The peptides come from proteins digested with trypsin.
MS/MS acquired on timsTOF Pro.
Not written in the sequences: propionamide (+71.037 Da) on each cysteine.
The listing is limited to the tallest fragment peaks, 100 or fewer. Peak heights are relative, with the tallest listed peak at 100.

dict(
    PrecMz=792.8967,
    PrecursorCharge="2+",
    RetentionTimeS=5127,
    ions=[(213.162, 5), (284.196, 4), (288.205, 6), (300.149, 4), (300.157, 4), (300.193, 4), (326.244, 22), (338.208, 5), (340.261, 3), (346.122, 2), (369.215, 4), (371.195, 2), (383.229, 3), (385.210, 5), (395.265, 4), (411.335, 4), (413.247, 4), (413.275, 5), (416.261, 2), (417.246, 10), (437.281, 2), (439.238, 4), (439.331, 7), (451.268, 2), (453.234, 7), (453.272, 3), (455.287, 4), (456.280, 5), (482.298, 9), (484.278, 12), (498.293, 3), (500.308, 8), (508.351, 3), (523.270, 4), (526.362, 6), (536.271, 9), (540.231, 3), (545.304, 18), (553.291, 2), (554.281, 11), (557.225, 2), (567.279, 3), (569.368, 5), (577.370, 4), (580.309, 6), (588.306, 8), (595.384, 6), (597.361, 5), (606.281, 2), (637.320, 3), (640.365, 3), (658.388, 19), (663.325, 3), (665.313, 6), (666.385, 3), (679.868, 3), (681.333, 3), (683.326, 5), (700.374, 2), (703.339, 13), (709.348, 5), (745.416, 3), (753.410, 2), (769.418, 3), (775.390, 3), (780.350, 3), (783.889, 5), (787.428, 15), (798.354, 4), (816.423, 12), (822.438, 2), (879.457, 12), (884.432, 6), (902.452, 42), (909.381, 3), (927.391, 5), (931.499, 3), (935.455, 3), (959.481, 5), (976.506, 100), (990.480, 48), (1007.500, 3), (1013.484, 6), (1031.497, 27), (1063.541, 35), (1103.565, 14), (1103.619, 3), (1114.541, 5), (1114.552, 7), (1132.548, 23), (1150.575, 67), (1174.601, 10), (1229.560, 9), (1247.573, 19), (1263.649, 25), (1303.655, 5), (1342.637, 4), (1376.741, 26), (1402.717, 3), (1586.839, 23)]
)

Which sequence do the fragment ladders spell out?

Precursor record: m/z 792.8967 | charge 2+ | neutral mass 1583.779 Da.

y ions: C-terminus first, starting mass water plus a proton (19.018):
y2 288.205: +269.187 = a gap that could be L/I + R
y3 417.246: +129.041 = E
y4 545.304: +128.058 = Q
y5 658.388: +113.084 = L/I
y6 787.428: +129.040 = E
y7 902.452: +115.024 = D
y8 1031.497: +129.045 = E
y9 1132.548: +101.051 = T
y10 1247.573: +115.025 = D
MH+ minus the last y ion: 337.21 = a gap, left open

b ions read from the N-terminal end; the starting point is a proton (1.007):
b 338.208: +337.201 = a gap, left open
b 453.234: +115.026 = D
b 554.281: +101.047 = T
b 683.326: +129.045 = E
b 798.354: +115.028 = D
b 927.391: +129.037 = E

From these steps alone: {337.201}DTEDELQE{269.187}. L stands for leucine or isoleucine, which have the same mass.

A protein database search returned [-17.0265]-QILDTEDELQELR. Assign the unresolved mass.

The gap of 337.201 is [-17.0265]-QIL, calculated 337.200.
The gap of 269.187 is LR, calculated 269.185.
The whole peptide comes to 1583.768 Da, against 1583.779 measured.

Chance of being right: 0.99
Ion assignments: 288.205 -> y2, 338.208 -> b3, 346.122 -> internal-DTE, 371.195 -> internal-ELQ, 385.210 -> y6-H2O^2, 417.246 -> y3, 453.234 -> b4, 484.278 -> internal-LQEL, 536.271 -> b5-H2O, 545.304 -> y4, 554.281 -> b5, 658.388 -> y5, 665.313 -> b6-H2O, 683.326 -> b6, 769.418 -> y6-H2O, 780.350 -> b7-H2O, 783.889 -> precursor-H2O^2, 787.428 -> y6, 798.354 -> b7, 902.452 -> y7, 909.381 -> b8-H2O, 927.391 -> b8, 1013.484 -> y8-H2O, 1031.497 -> y8, 1114.541 -> y9-H2O, 1132.548 -> y9, 1229.560 -> y10-H2O, 1247.573 -> y10, 1342.637 -> y11-H2O